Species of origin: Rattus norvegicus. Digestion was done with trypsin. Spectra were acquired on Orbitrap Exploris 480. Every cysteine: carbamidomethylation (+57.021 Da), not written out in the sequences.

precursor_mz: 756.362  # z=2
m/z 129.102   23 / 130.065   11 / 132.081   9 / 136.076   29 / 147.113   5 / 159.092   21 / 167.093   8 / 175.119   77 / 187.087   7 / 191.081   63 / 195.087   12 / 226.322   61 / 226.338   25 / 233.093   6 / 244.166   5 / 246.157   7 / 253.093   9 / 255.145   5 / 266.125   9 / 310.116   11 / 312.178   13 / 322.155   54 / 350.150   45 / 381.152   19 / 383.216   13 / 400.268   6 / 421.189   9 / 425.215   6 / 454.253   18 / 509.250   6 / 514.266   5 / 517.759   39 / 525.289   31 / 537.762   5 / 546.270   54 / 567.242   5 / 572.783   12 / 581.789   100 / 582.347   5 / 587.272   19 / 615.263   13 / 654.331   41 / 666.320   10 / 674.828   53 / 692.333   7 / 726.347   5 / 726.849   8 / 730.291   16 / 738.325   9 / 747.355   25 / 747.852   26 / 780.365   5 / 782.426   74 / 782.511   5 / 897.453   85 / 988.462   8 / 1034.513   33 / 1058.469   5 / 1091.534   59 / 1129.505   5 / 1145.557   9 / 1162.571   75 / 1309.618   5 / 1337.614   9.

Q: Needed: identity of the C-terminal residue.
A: Arginine (R).

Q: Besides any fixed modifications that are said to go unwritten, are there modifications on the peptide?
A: No modifications to list.

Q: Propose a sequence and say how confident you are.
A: YWAGHDKEAAAHR
Estimated probability: 0.99
Other possibilities: none in contention

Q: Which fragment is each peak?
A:
ion	m/z
Y immonium	136.076
W immonium	159.092
int(GH-CO)	167.093
y1	175.119
int(GH)	195.087
int(HD)	253.093
int(AGH)	266.125
int(GHD)	310.116
y2	312.178
a2	322.155
b2	350.150
int(AGHD)	381.152
y3	383.216
b3	421.189
y4	454.253
y9-NH3 2+	509.250
y9 2+	517.759
y5	525.289
y10-NH3 2+	537.762
y10 2+	546.270
y11-H2O 2+	572.783
y11 2+	581.789
a5	587.272
b5	615.263
y6	654.331
y12-NH3 2+	666.320
y12 2+	674.828
b6	730.291
precursor-H2O 2+	747.355
precursor-NH3 2+	747.852
y7	782.426
y8	897.453
y9	1034.513
b9	1058.469
y10	1091.534
b10	1129.505
y11	1162.571

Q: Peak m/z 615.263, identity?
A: mz=615.263; ion=b5; description=the first 5 residues (YWAGH), charge 1+